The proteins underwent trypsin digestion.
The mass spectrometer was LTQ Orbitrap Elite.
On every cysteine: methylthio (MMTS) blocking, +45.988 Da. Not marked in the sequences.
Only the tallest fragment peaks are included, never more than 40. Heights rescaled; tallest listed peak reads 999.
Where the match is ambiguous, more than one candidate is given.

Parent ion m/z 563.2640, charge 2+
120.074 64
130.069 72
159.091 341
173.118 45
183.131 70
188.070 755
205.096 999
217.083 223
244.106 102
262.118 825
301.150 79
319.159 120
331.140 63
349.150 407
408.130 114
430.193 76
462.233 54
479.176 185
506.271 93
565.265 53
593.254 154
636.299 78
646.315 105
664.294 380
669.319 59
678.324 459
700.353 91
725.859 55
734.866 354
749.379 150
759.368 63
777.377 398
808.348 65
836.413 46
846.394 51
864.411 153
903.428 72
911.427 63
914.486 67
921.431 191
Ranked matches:
* GKDEYAISGW, secure
Molecular formula: C51H72N12O17 | Mass error: -0.3 ppm | Cleavages seen: 7 of 9 | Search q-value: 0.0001 | Observed mass: 1124.513 Da | Cleavage: one end was not made by the enzyme | Order not shown by the fragments: G1-D3
Peak labels:
120.074 64 ?
130.069 72 ?
159.091 341 imm. W
173.118 45 ?
183.131 70 ?
188.070 755 ?
205.096 999 y1
217.083 223 ?
244.106 102 y2-H2O
262.118 825 y2
301.150 79 b3
319.159 120 ?
331.140 63 y3-H2O
349.150 407 y3
408.130 114 ?
430.193 76 b4
462.233 54 y4
479.176 185 internal DEYA
506.271 93 ?
565.265 53 a5
593.254 154 b5
636.299 78 a6
646.315 105 ?
664.294 380 b6
669.319 59 ?
678.324 459 y6-H2O
700.353 91 ?
725.859 55 ?
734.866 354 ?
749.379 150 a7
759.368 63 b7-H2O
777.377 398 b7
808.348 65 ?
836.413 46 a8
846.394 51 b8-H2O
864.411 153 b8
903.428 72 b9-H2O
911.427 63 ?
914.486 67 ?
921.431 191 b9